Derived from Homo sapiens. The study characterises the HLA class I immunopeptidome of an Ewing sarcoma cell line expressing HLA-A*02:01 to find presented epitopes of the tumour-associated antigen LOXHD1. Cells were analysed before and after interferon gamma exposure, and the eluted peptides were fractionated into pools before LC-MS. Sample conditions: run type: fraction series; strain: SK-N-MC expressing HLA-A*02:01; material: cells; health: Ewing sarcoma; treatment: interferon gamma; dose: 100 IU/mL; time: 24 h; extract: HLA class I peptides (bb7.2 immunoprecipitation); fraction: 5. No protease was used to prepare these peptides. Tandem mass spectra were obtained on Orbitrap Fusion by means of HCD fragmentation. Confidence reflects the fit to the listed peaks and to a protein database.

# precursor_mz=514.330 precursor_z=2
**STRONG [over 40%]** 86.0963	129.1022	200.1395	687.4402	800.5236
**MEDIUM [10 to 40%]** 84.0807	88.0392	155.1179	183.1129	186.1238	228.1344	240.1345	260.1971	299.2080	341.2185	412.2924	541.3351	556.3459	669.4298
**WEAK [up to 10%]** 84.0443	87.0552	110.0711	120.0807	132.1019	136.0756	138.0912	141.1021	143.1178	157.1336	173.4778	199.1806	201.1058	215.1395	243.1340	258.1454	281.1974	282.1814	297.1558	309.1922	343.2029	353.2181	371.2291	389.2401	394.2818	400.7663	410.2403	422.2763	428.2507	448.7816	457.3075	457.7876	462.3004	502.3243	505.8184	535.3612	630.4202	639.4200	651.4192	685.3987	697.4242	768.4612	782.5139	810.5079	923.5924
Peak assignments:
mz,ion
132.1019,y1 +L
260.1971,y2 +K
389.2401,y3 +E
502.3243,y4 +I
630.4202,y5 +K
687.4402,y6 +G
800.5236,y7 +I
400.7663,y7(2+)
457.3075,y8(2+) +L
228.1344,b2 +NL
341.2185,b3 +I
639.4200,b6 +GKI
768.4612,b7 +E
448.7816,b8(2+) +K
371.2291,y3-H2O
669.4298,y6-H2O
782.5139,y7-H2O
87.0552,a1
200.1395,a2
505.8184,precursor-NH3(2+)
186.1238,int GK
215.1395,int IE-CO
240.1345,int EK-H2O
243.1340,int IE
258.1454,int EK
299.2080,int IGK
412.2924,int LIGK
428.2507,int GKIE
84.0443,imm. E-H2O
84.0807,imm. K-NH3
86.0963,imm. L/I
Proposed peptide: NLIGKIEKL
Probability correct: 0.99
Elemental formula: C47H86N12O13
Calculated monoisotopic mass: 1026.6437 Da
Matched intensity: 71%
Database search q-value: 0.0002
Measured neutral mass: 1026.645 Da
Order not shown by the fragments: none